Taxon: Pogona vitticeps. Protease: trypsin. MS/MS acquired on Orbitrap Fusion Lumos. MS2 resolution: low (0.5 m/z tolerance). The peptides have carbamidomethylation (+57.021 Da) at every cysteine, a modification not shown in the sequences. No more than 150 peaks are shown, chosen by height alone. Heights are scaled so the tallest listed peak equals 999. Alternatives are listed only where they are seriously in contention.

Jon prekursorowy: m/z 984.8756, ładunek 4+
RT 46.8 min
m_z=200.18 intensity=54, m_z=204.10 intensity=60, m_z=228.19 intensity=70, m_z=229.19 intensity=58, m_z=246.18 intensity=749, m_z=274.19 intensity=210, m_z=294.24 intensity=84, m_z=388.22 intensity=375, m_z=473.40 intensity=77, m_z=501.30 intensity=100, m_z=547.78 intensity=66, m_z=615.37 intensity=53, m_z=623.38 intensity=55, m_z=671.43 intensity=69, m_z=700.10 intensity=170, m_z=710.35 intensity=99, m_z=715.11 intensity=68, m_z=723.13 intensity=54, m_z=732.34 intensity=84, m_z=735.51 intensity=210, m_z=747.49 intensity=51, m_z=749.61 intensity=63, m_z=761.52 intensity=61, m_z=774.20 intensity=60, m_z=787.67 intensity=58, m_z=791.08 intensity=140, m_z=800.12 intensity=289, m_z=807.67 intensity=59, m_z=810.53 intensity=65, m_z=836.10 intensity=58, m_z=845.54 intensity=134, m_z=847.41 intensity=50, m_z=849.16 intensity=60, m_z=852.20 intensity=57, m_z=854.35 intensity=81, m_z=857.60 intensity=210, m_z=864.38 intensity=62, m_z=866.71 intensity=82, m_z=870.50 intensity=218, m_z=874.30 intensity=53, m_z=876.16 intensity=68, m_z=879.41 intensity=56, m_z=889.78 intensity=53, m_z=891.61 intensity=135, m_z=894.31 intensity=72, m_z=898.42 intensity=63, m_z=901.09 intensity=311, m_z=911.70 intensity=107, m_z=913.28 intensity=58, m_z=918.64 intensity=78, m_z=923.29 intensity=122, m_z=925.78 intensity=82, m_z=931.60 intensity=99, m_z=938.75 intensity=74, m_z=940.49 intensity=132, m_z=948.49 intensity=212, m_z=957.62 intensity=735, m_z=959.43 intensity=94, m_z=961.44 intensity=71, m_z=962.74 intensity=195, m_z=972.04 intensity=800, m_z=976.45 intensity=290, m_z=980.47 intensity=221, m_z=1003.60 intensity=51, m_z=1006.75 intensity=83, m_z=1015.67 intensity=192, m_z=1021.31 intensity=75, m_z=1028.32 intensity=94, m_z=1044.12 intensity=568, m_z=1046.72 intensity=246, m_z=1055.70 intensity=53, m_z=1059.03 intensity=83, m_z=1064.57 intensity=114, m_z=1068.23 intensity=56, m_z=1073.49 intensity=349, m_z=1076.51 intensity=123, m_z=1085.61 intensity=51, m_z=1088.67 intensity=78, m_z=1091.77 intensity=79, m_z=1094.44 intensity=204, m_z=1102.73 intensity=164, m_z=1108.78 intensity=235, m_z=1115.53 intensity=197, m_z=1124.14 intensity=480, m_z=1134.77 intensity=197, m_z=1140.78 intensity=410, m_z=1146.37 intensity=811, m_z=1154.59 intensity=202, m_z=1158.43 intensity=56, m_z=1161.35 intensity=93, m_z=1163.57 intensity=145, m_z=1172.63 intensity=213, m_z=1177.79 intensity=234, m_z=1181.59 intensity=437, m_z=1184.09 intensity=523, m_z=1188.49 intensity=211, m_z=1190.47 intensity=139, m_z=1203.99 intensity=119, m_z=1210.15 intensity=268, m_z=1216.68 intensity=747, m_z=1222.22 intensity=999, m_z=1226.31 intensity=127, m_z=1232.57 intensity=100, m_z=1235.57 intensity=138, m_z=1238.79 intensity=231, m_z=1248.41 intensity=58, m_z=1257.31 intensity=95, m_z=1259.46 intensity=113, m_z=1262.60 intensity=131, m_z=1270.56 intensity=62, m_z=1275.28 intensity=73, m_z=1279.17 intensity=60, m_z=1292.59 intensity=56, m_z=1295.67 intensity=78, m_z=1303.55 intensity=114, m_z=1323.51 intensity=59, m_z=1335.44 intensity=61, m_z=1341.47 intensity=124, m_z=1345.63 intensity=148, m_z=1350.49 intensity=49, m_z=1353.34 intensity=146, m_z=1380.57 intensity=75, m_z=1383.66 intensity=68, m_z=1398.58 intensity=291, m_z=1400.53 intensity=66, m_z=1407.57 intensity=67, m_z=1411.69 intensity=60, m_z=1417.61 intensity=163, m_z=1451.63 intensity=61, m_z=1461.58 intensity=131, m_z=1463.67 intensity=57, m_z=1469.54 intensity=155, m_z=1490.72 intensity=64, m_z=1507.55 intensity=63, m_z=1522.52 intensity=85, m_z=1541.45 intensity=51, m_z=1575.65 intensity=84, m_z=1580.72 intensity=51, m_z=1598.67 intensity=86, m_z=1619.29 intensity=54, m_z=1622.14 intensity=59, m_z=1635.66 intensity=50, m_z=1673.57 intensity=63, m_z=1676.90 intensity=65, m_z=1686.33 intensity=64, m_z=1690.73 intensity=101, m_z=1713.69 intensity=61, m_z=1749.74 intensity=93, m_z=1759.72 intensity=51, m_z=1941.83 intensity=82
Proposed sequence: CININWRCDNDNDCGDNSDEAGCSHSCSSNQFK (confidence 99%)
Modified residues: only the fixed ones
Calculated mass: 3935.4683 Da
Precursor mass error: +1.3 ppm
Matched intensity: 48%
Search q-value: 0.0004
Source protein: Prolow-density lipoprotein receptor-related protein 1 isoform X1 (LRP1, A0A6J0SDP0)
Protein positions: 1066-1098
Species: Pogona vitticeps
Neutral mass: 3935.473 Da
Order taken from the database: C1-I2, W6-D9, N10-D11, D16-N17, G22-C23, H25-S26, N30-Q31, F32-K33
Ion assignments: 246.18 is a2, 274.19 is b2, 294.24 is y2, 388.22 is b3, 473.40 is a4, 501.30 is b4, 615.37 is b5, 623.38 is y5, 700.10 is y12²⁺, 710.35 is y6, 735.51 is y13²⁺, 800.12 is y14²⁺, 857.60 is y15²⁺, 870.50 is y7, 901.09 is y16²⁺, 940.49 is b7-NH3 or y8-NH3, 957.62 is b7 or y8, 980.47 is precursor-H2O⁴⁺, 1015.67 is y18²⁺, 1044.12 is y19²⁺, 1076.51 is y9-H2O or b27³⁺, 1094.44 is y9, 1124.14 is y20²⁺, 1134.77 is b29³⁺, 1146.37 is y29³⁺, 1163.57 is y10-H2O, 1172.63 is y21-H2O²⁺ or b30³⁺, 1181.59 is y10, 1184.09 is y30³⁺, 1222.22 is y31³⁺, 1232.57 is b9, 1238.79 is y22²⁺, 1353.34 is y24²⁺, 1380.57 is y12-H2O, 1398.58 is y12, 1451.63 is y13-H2O, 1461.58 is b11, 1469.54 is y13, 1575.65 is b12, 1580.72 is y14-H2O, 1598.67 is y14, 1690.73 is b13, 1713.69 is y15